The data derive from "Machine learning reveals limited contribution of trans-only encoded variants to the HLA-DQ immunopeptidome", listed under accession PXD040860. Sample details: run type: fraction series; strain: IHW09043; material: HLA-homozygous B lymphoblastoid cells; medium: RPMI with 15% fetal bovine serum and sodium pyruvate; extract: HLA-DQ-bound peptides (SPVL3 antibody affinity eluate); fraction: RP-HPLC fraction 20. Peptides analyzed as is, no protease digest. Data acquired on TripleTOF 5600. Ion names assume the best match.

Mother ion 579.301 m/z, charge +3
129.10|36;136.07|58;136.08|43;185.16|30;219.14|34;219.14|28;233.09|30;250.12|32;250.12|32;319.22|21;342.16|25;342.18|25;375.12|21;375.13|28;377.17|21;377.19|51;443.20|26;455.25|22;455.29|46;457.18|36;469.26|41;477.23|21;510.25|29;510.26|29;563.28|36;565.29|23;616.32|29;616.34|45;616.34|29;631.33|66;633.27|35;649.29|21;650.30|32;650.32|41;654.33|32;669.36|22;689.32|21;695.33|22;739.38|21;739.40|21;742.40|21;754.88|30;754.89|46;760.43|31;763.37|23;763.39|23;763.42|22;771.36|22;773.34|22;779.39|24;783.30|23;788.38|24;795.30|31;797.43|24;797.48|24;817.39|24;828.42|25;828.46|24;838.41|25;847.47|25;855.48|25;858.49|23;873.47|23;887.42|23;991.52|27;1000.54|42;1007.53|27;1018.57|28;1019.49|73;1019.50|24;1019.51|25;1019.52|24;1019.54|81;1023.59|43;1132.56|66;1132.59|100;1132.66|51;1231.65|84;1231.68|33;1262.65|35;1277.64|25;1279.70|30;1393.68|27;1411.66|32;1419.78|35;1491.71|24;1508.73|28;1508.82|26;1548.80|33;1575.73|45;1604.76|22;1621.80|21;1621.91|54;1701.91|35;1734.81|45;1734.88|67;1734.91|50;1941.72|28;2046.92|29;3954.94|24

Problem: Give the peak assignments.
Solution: 563.28 -> y5, 650.30 -> y6, 763.39 -> y7, 1019.50 -> y10, 510.26 -> y10 2+, 1132.59 -> y11, 1231.65 -> y12, 616.34 -> y12 2+, 1508.73 -> y14, 754.88 -> y14 2+, 342.18 -> b3, 633.27 -> y6-NH3, 1491.71 -> y14-NH3, 828.42 -> b8-NH3, 136.07 -> imm. Y

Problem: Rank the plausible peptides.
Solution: LNNYVLGAQLSHGHVN
Chance of being right: 99%

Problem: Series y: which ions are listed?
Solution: y5, y6, y7, y10, y11, y12 and y14.

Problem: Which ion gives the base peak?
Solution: That's y11 at m/z 1132.59, in other words the last 11 residues (LGAQLSHGHVN), charge 1+.